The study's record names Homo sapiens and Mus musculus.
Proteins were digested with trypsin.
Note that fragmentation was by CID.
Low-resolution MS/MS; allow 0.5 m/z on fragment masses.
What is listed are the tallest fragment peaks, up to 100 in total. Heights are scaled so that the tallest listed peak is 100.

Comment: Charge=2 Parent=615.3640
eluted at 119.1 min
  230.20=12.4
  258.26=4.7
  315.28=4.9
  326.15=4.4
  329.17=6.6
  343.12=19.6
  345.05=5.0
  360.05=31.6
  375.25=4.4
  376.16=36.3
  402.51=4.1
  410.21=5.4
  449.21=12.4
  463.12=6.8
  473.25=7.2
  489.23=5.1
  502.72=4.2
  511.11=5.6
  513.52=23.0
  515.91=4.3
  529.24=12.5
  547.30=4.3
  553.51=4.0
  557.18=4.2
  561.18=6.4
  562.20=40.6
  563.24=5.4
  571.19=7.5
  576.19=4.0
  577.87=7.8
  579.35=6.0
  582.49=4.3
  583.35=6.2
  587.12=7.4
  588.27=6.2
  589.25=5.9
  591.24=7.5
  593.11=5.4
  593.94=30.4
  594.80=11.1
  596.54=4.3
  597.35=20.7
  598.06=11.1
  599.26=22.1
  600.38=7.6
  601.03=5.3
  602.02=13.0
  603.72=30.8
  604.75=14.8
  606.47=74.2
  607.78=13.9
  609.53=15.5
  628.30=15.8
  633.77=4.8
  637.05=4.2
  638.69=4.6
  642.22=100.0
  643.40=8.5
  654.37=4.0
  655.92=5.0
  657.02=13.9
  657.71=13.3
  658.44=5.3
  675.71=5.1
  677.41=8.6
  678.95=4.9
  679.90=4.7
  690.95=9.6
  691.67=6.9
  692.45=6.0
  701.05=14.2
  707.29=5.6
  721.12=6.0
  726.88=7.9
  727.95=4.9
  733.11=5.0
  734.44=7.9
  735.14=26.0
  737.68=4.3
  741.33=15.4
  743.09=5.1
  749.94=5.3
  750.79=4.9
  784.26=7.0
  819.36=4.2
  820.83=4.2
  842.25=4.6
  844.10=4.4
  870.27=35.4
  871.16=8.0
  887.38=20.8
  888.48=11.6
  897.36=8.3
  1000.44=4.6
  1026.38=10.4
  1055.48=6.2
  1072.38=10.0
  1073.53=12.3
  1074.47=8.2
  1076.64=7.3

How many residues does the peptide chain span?
8 residues in total.

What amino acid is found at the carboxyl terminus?
Arginine [R].

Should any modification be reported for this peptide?
Yes, the peptide carries a TMT 6/10/11-plex tag on the N-terminus.

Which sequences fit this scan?
(tmt)-LWVLEGQR
Confidence in the match: very strong
Runners-up: none found

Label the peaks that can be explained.
606.47,p-H2O^2
870.27,b5 or y7-NH3
360.05,y3
887.38,y7
343.12,b1
628.30,b3
741.33,b4
529.24,b2
888.48,y7 iso1
1055.48,b7
511.11,b2-H2O

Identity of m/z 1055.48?
The peak at m/z 1055.48 belongs to b7, i.e. the first 7 residues (LWVLEGQ), charge 1+.

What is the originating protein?
Leucine-rich repeat and fibronectin type-III domain-containing protein 4 (LRFN4, Q6PJG9, Homo sapiens), residues 290 to 297; it is shared, with other genes numbering 1.

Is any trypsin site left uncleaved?
It has none.